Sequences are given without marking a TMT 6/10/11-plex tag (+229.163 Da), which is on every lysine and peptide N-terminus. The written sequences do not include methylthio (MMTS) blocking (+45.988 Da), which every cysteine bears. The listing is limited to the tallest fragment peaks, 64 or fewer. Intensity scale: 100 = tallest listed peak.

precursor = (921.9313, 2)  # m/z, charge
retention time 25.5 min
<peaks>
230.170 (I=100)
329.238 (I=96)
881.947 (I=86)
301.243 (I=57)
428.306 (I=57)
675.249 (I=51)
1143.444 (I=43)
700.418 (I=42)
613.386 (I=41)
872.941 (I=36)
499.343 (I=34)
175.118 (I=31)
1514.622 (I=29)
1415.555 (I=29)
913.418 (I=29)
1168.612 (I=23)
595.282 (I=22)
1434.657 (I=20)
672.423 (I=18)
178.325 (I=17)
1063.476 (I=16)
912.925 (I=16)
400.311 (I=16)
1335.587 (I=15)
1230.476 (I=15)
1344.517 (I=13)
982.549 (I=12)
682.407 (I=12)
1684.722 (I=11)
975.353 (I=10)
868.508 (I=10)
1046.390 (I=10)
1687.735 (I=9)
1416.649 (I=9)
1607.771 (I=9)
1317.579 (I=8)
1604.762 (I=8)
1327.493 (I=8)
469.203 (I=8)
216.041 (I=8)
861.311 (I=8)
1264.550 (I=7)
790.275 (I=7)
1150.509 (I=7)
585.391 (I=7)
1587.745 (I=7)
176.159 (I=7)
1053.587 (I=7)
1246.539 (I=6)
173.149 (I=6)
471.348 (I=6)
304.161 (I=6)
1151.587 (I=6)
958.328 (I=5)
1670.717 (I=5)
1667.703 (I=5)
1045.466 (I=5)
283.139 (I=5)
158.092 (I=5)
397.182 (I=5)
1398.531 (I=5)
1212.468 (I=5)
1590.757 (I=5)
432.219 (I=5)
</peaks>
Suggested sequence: VVANSPANADY[Phospho]QER
ID confidence: 99%
Other possibilities: n/a
Molecular formula: C72[13C]4H121N21[15N]O29P; Precursor error: -1.7 ppm; Explained intensity: 76%; Neutral mass: 1841.848 Da; Order taken from the database: none
Ions assigned:
158.092	y1-17
175.118	y1
216.041	immonium Y(ph)
230.170	cleaved tag
283.139	int. PAN
301.243	a1
304.161	y2
329.238	b1
400.311	a2
428.306	b2
432.219	y3
469.203	int. PANAD
471.348	a3
499.343	b3
585.391	a4
613.386	b4
672.423	a5
675.249	y4
682.407	b5-18
700.418	b5
790.275	y5
861.311	y6
868.508	b7
872.941	prec-98(2+)
912.925	prec-18(2+)
913.418	prec-17(2+)
958.328	y7-17
975.353	y7
982.549	b8
1046.390	y8
1053.587	b9
1143.444	y9
1151.587	b10-17
1168.612	b10
1212.468	y10-18
1230.476	y10
1327.493	y11-17
1344.517	y11
1398.531	y12-17
1415.555	y12
1514.622	y13

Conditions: The analysed material came from Mus musculus. Sample conditions: strain: C57BL/6J; material: quadriceps muscle; extract: TiO2 phosphopeptide enrichment (acetyl-lysine flow-through); sex: female; mixed groups: young, aged, aged + Corylin, pooled reference. Protease: trypsin. Instrument used: Orbitrap Fusion Lumos.